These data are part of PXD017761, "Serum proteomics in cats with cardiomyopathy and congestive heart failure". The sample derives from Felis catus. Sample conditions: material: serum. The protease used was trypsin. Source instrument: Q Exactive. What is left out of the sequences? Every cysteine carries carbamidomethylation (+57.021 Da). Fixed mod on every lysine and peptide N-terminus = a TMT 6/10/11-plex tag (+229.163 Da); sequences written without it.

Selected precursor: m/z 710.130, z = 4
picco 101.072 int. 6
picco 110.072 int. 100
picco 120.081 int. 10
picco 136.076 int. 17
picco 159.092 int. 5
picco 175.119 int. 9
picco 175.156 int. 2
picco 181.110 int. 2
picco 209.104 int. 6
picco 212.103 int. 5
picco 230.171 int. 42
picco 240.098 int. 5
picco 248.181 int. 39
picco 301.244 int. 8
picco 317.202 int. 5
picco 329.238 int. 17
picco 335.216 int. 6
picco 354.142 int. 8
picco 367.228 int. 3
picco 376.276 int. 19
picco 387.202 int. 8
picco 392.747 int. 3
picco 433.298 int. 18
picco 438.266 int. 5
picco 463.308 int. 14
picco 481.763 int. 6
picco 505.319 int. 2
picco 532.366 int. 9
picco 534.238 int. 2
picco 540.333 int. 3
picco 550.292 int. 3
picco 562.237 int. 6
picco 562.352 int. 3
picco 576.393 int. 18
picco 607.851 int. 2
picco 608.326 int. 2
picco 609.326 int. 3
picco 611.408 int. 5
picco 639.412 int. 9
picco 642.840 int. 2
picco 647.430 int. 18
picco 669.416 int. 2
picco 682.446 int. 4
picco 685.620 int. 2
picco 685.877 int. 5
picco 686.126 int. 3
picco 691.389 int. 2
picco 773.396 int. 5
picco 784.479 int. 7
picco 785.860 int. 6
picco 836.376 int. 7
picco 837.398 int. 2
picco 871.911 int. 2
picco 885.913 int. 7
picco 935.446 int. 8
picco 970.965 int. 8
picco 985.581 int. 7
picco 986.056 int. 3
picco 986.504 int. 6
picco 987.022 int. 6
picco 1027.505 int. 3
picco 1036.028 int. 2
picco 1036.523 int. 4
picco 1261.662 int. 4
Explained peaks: 376.276 (y1) | 463.308 (y2) | 576.393 (y3) | 647.430 (y4) | 784.479 (y5) | 392.747 (y5++) | 785.860 (b13++) | 836.376 (b14++) | 885.913 (b15++) | 935.446 (b16++) | 970.965 (b17++) | 1027.505 (b18++) | 987.022 (y17-NH3++) | 773.396 (b5-H2O) | 387.202 (b5-H2O++) | 181.110 (internal AH-CO) | 209.104 (internal AH) | 101.072 (immonium Q) | 110.072 (immonium H) | 120.081 (immonium F) | 230.171 (intact tag)
Likeliest peptide: QQN[Ammonia-loss]AHGGFSSTQDTVVALHALSK - 30%; alternatively Q[Ammonia-loss]QNAHGGFSSTQDTVVALHALSK - 15%; alternatively QQ[Ammonia-loss]NAHGGFSSTQDTVVALHALSK - 15%; alternatively QQNAHGGFSSTQ[Ammonia-loss]DTVVALHALSK - 10%; alternatively something else - 30%